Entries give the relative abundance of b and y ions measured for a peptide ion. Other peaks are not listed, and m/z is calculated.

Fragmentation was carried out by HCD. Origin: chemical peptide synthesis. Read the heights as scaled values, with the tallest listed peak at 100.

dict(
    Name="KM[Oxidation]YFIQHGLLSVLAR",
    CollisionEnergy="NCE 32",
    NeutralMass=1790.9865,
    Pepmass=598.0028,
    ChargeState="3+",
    peaks=[
    (175.119,42.4,"y1"),
    (246.156,4.7,"y2"),
    (273.174,8.9,"y5++"),
    (276.138,8.4,"b2"),
    (359.240,9.6,"y3"),
    (386.258,8.6,"y7++"),
    (439.201,4.9,"b3"),
    (458.309,10.5,"y4"),
    (482.739,18.8,"b7++"),
    (483.298,45.8,"y9++"),
    (511.250,45.5,"b8++"),
    (545.341,64.7,"y5"),
    (547.327,5.5,"y10++"),
    (567.792,19.6,"b9++"),
    (603.870,9.7,"y11++"),
    (624.334,7.7,"b10++"),
    (658.425,68.8,"y6"),
    (667.850,3.6,"b11++"),
    (677.404,11.4,"y12++"),
    (699.353,19.4,"b5"),
    (758.935,37.4,"y13++"),
    (771.509,29.2,"y7"),
    (827.412,28.0,"b6"),
    (828.530,100.0,"y8"),
    (832.453,26.7,"y14++"),
    (965.589,34.2,"y9"),
    (1093.648,8.3,"y10"),
    (1206.732,3.4,"y11")
]
)

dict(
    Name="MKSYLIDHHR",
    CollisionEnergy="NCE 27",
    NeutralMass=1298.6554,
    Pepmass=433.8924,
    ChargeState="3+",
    peaks=[
    (156.593,1.3,"y2++"),
    (175.119,18.9,"y1"),
    (225.122,24.3,"y3++"),
    (260.143,9.4,"b2"),
    (282.635,5.2,"y4++"),
    (312.178,17.4,"y2"),
    (339.178,8.2,"y5++"),
    (347.175,2.7,"b3"),
    (395.720,21.0,"y6++"),
    (426.220,0.3,"b7++"),
    (449.237,32.3,"y3"),
    (477.251,14.9,"y7++"),
    (494.750,0.9,"b8++"),
    (510.238,1.4,"b4"),
    (520.767,100.0,"y8++"),
    (563.279,0.8,"b9++"),
    (564.264,38.5,"y4"),
    (584.815,48.5,"y9++"),
    (623.322,5.0,"b5"),
    (677.348,27.4,"y5"),
    (736.406,0.5,"b6"),
    (790.432,16.7,"y6"),
    (851.433,2.1,"b7"),
    (953.495,3.8,"y7"),
    (988.492,0.8,"b8"),
    (1040.527,4.1,"y8")
]
)

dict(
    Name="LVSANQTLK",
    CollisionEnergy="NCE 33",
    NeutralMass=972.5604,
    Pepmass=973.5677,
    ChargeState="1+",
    peaks=[
    (147.113,33.5,"y1"),
    (213.160,78.2,"b2"),
    (260.197,46.6,"y2"),
    (300.192,41.7,"b3"),
    (361.245,100.0,"y3"),
    (489.303,64.2,"y4"),
    (603.346,98.2,"y5"),
    (714.378,35.8,"b7"),
    (761.415,73.4,"y7")
]
)

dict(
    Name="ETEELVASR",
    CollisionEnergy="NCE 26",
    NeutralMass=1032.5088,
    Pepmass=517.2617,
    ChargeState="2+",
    peaks=[
    (175.119,4.7,"y1"),
    (216.632,0.8,"y4++"),
    (231.098,11.9,"b2"),
    (262.151,19.0,"y2"),
    (273.174,1.4,"y5++"),
    (333.188,100.0,"y3"),
    (337.695,0.6,"y6++"),
    (360.140,4.5,"b3"),
    (402.217,1.7,"y7++"),
    (432.257,96.7,"y4"),
    (452.740,3.0,"y8++"),
    (489.183,5.4,"b4"),
    (545.341,56.1,"y5"),
    (602.267,3.1,"b5"),
    (674.383,34.4,"y6"),
    (701.335,0.9,"b6"),
    (803.426,31.8,"y7"),
    (904.473,2.1,"y8")
]
)

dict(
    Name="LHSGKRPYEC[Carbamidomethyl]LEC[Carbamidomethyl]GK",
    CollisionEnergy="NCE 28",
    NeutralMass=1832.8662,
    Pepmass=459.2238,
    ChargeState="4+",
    peaks=[
    (147.113,6.9,"y1"),
    (182.586,1.7,"y3++"),
    (204.134,19.2,"y2"),
    (247.107,1.7,"y4++"),
    (251.150,45.5,"b2"),
    (303.649,4.0,"y5++"),
    (313.843,1.6,"b8+++"),
    (338.182,4.3,"b3"),
    (340.204,1.6,"b6++"),
    (356.858,9.1,"b9+++"),
    (364.165,58.0,"y3"),
    (383.665,5.1,"y6++"),
    (395.204,12.0,"b4"),
    (410.201,46.3,"b10+++"),
    (447.896,4.9,"b11+++"),
    (470.262,5.5,"b8++"),
    (490.910,3.4,"b12+++"),
    (493.208,100.0,"y4"),
    (499.571,0.8,"y12+++"),
    (528.582,11.3,"y13+++"),
    (534.783,35.0,"b9++"),
    (544.254,3.5,"b13+++"),
    (563.261,1.7,"b14+++"),
    (574.268,15.2,"y14+++"),
    (606.292,50.2,"y5"),
    (614.798,81.3,"b10++"),
    (656.295,1.2,"y10++"),
    (671.340,14.7,"b11++"),
    (720.342,0.6,"y11++"),
    (735.862,3.4,"b12++"),
    (748.853,1.0,"y12++"),
    (766.322,8.0,"y6"),
    (792.369,1.0,"y13++")
]
)

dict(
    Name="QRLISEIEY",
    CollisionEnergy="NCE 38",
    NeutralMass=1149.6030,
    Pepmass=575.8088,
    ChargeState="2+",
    peaks=[
    (182.081,49.5,"y1"),
    (285.167,4.5,"b2"),
    (311.124,1.9,"y2"),
    (398.251,3.6,"b3"),
    (511.335,7.4,"b4"),
    (598.367,7.4,"b5"),
    (727.410,100.0,"b6"),
    (840.494,16.7,"b7"),
    (969.536,13.7,"b8")
]
)

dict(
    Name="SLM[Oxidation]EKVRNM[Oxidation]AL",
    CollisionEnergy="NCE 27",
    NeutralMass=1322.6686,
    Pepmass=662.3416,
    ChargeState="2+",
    peaks=[
    (132.102,2.1,"y1"),
    (201.123,18.9,"b2"),
    (203.139,3.3,"y2"),
    (348.159,15.4,"b3"),
    (350.174,3.8,"y3"),
    (424.245,2.8,"y7++"),
    (464.217,5.1,"y4"),
    (477.201,14.1,"b4"),
    (487.758,6.1,"b8++"),
    (488.766,2.6,"y8++"),
    (561.276,28.4,"b9++"),
    (562.284,100.0,"y9++"),
    (596.794,52.9,"b10++"),
    (605.296,9.0,"b5"),
    (618.826,14.2,"y10++"),
    (620.318,45.6,"y5"),
    (704.365,22.7,"b6"),
    (719.387,44.6,"y6"),
    (847.482,26.8,"y7"),
    (860.466,9.6,"b7"),
    (974.509,5.0,"b8"),
    (976.524,32.8,"y8"),
    (1123.560,11.2,"y9")
]
)

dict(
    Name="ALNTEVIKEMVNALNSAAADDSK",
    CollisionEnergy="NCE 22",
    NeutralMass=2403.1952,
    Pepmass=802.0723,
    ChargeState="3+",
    peaks=[
    (147.113,10.1,"y1"),
    (185.128,11.9,"b2"),
    (234.145,10.3,"y2"),
    (299.171,12.1,"b3"),
    (349.172,6.1,"y3"),
    (400.219,9.2,"b4"),
    (464.199,8.3,"y4"),
    (496.238,12.4,"y10++"),
    (529.262,9.7,"b5"),
    (531.757,5.4,"y11++"),
    (535.236,17.7,"y5"),
    (588.778,7.8,"y12++"),
    (606.273,32.5,"y6"),
    (614.834,21.1,"b11++"),
    (628.330,17.4,"b6"),
    (671.855,30.1,"b12++"),
    (677.310,32.8,"y7"),
    (707.374,88.6,"b13++"),
    (741.414,19.3,"b7"),
    (763.916,30.2,"b14++"),
    (764.342,34.1,"y8"),
    (820.937,13.8,"b15++"),
    (832.401,10.6,"y16++"),
    (864.453,26.5,"b16++"),
    (878.385,100.0,"y9"),
    (888.943,17.2,"y17++"),
    (938.478,14.4,"y18++"),
    (991.469,33.2,"y10"),
    (998.552,9.0,"b9"),
    (1002.999,8.4,"y19++"),
    (1053.523,13.5,"y20++"),
    (1062.506,15.0,"y11"),
    (1110.544,16.8,"y21++"),
    (1129.592,19.7,"b10"),
    (1176.549,15.6,"y12"),
    (1228.661,16.9,"b11")
]
)